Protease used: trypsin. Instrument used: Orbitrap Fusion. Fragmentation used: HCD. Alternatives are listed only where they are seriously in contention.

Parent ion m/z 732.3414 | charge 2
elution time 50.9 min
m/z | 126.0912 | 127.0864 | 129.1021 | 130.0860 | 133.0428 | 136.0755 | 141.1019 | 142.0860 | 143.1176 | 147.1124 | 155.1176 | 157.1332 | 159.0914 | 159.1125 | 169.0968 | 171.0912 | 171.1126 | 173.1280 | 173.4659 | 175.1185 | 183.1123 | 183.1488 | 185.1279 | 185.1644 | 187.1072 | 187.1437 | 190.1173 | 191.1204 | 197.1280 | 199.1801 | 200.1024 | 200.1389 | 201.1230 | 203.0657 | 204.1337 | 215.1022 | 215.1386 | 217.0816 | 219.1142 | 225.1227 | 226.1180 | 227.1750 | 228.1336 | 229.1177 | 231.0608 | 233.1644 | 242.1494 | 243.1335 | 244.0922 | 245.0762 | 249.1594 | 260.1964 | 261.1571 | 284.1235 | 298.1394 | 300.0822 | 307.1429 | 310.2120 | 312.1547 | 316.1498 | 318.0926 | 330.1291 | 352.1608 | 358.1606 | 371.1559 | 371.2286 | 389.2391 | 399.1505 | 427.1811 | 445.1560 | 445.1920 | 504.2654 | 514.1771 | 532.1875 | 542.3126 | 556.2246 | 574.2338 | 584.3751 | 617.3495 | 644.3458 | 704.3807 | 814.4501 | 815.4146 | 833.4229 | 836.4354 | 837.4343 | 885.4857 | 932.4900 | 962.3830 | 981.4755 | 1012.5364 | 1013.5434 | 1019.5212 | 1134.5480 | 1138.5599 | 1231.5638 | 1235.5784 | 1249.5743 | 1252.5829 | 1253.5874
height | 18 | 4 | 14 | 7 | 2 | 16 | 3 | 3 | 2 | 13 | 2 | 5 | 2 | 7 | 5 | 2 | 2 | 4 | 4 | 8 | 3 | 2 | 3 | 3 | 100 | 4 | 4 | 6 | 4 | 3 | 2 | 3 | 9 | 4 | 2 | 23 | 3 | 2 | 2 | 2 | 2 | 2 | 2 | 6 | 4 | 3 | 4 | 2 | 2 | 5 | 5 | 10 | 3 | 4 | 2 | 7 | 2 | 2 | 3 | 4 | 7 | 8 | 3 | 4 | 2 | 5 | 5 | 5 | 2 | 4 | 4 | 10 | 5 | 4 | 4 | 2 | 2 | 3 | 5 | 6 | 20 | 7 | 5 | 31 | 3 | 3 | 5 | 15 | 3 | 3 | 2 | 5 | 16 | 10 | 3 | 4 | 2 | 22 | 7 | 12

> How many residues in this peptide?
Residues: 13.

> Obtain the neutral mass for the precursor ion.
1462.668 Da; that is (m/z − 1.00728) times 2.

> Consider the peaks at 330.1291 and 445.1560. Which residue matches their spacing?
A gap of 115.0269 fits aspartate (D), residue mass 115.0269.

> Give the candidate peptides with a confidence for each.
DVDDSVESLDELK - 99%

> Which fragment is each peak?
mz,ion
147.1124,y1+
260.1964,y2+
389.2391,y3+
504.2654,y4+
617.3495,y5+
704.3807,y6+
833.4229,y7+
932.4900,y8+
1019.5212,y9+
1134.5480,y10+
1249.5743,y11+
215.1022,b2+
330.1291,b3+
445.1560,b4+
532.1875,b5+
129.1021,y1-H2O+
130.0860,y1-NH3+
371.2286,y3-H2O+
815.4146,y7-H2O+
1231.5638,y11-H2O+
514.1771,b5-H2O+
187.1072,a2+
173.1280,SL-CO internal
183.1123,SL-H2O internal
201.1230,SL internal
203.0657,DS internal
215.1386,EL-CO internal
217.0816,ES internal
225.1227,EL-H2O internal
229.1177,VE internal
231.0608,DD internal
243.1335,EL internal
245.0762,DE internal
298.1394,SVE-H2O internal
300.0822,DDS-H2O internal
316.1498,SVE internal
318.0926,DDS internal
358.1606,LDE internal
445.1920,ESLD internal

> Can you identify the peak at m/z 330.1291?
For m/z 330.1291, the assignment is b3+: the first 3 residues (DVD), charge 1+.

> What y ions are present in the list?
y1, y2, y3, y4, y5, y6, y7, y8, y9, y10 and y11.